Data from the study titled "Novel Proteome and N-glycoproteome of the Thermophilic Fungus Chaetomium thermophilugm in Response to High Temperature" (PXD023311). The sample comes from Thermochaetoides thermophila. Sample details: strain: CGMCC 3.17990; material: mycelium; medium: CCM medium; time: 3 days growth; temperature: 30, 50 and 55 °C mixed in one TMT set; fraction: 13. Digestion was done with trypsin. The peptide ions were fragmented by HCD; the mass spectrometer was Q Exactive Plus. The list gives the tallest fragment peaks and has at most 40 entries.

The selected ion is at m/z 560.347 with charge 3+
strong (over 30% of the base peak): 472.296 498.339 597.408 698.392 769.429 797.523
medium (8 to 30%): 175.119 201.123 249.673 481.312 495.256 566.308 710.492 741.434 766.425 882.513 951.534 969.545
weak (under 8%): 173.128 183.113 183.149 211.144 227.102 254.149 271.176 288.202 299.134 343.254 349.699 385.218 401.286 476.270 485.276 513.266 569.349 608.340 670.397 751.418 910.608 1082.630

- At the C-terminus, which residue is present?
  R, that is, arginine.

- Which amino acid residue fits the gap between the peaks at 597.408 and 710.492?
  The two peaks differ by 113.084; this matches leucine or isoleucine (L/I), residue mass 113.084.

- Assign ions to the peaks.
  y4 (498.339) | b5 (769.429) | b4 (698.392) | y7 (797.523) | b2 (472.296) | y5 (597.408) | y6 (710.492) | b7-H2O (951.534) | y1 (175.119) | y4-NH3 (481.312) | a5 (741.434) | y4^2+ (249.673) | IS internal (201.123) | b7 (969.545) | b6 (882.513) | IS-CO internal (173.128) | y8 (910.608) | a4 (670.397) | y2-NH3 (271.176) | b1 (343.254) | PI internal (211.144) | b3 (569.349) | PI-CO internal (183.149) | IS-H2O internal (183.113) | y3 (401.286) | b5-H2O (751.418) | y2 (288.202) | EP internal (227.102) | b8 (1082.630)

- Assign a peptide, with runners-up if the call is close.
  {"(+229.16)-LEPEAISLVPILR": "very high"}

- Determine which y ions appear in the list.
  y1, y2, y3, y4, y5, y6, y7 and y8.

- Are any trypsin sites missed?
  No missed sites.